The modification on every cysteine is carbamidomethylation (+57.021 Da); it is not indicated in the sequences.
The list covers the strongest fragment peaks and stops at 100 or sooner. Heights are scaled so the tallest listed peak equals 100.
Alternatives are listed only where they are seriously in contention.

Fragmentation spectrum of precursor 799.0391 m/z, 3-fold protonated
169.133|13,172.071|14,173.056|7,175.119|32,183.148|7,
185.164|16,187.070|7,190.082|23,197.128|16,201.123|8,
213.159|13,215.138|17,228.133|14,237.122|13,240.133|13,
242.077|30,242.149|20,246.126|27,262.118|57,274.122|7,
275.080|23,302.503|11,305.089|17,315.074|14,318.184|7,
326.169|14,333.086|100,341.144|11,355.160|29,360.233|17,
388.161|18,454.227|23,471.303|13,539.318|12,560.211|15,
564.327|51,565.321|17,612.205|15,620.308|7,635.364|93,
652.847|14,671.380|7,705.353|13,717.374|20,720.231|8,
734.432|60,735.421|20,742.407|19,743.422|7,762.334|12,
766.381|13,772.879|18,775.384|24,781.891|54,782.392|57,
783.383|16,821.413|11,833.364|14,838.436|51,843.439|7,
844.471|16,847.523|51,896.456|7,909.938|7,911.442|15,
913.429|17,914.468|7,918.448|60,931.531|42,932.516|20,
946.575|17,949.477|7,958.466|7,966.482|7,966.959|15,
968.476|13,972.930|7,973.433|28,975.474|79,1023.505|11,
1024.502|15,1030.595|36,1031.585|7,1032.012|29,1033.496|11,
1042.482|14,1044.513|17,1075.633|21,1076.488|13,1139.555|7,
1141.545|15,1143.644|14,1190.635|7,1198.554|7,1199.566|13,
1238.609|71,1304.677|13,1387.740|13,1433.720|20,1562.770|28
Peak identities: y3 +GRK (360.233) | y5 +GF (564.327) | y6 +A (635.364) | y6++ (318.184) | y7 +V (734.432) | y8 +L (847.523) | y9 +V (946.575) | y10 +E (1075.633) | y11 +D (1190.635) | y12 +N (1304.677) | y12++ (652.847) | y13 +E (1433.720) | y13++ (717.374) | y14 +E (1562.770) | y14++ (781.891) | y15++ +I (838.436) | y16++ +C (918.448) | y17++ +N (975.474) | y18++ +L (1032.012) | b2 +DG (173.056) | b3 +C (333.086) | b5 +LN (560.211) | b6 +C (720.231) | y14-H2O++ (772.879) | y16-NH3++ (909.938) | y17-H2O++ (966.482) | y17-NH3++ (966.959) | y18-NH3++ (1023.505) | b3-H2O (315.074) | a3 (305.089) | internal VL-CO (185.164) | internal VL (213.159) | internal LN (228.133) | internal CL-CO (246.126) | internal GFG (262.118) | internal CL (274.122) | internal NC (275.080) | internal CLN (388.161) | y14++ isotope (782.392)
Sequences that fit:
  DGCLNCIEENDEVLVAGFGRK [0.99]
Modifications: only the fixed ones
Monoisotopic mass: 2394.0944 Da
Precursor mass error: +0.4 ppm
Cleavages seen: 16 of 20
Stretches of unproven order: D1-G2, G17-F18, G19-K21

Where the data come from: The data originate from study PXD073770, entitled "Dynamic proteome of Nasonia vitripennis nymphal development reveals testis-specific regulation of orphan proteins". Organism(s): Nasonia vitripennis. The digesting enzyme was trypsin. The peptides were measured on Q Exactive HF.